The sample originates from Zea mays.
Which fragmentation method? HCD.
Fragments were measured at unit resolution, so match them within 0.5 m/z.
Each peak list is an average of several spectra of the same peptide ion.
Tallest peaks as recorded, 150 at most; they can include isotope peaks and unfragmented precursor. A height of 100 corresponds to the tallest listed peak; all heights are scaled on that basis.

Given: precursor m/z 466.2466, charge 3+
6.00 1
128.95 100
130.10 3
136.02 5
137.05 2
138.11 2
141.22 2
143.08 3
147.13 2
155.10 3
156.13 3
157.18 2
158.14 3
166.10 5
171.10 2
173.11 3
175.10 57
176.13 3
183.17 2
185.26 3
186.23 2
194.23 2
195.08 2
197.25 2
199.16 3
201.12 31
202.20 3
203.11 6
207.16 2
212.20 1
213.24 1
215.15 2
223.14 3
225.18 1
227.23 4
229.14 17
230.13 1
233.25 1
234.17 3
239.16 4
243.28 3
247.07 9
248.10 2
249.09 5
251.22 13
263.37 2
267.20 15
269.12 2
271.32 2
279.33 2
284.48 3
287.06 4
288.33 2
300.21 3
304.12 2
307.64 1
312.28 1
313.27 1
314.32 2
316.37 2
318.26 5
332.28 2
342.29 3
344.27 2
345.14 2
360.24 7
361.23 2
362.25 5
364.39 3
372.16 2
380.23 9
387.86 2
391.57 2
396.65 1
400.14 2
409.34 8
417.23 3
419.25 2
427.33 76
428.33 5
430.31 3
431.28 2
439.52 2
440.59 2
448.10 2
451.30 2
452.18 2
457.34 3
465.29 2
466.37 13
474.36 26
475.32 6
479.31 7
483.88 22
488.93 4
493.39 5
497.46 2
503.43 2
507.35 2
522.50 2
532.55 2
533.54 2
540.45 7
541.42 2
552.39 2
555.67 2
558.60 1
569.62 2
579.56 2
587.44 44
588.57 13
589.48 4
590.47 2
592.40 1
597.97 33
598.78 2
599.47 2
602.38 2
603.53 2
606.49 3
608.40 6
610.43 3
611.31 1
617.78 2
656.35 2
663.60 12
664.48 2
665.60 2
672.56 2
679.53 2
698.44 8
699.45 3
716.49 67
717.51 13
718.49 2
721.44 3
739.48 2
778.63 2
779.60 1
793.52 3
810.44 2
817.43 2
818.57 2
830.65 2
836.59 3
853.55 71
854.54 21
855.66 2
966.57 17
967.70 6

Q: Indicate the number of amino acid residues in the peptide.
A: Length: 12 residues.

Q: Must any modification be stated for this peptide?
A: Nope.

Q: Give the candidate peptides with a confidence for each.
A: AMDIIHELGLER (0.99)

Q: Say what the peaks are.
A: y1-NH3 158.14 | y1 175.10 | b2 203.11 | b3-H2O 300.21 | b3 318.26 | y3 417.23 | y7 2+ 427.33 | y4-NH3 457.34 | y4 474.36 | y4 M+1 475.32 | y8 2+ 483.88 | y9 2+ 540.45 | y5 587.44 | y5 M+1 588.57 | y10 2+ 597.97 | y11 2+ 663.60 | y6 716.49 | y6 M+1 717.51 | b7 810.44 | y7 853.55 | y7 M+1 854.54 | y8 966.57 | y8 M+1 967.70

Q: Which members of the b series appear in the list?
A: b2, b3 and b7.

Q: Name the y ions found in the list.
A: y1, y3, y4, y5, y6, y7, y8, y9, y10 and y11.

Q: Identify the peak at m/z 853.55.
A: The ion y7 accounts for m/z 853.55: the last 7 residues (HELGLER), charge 1+.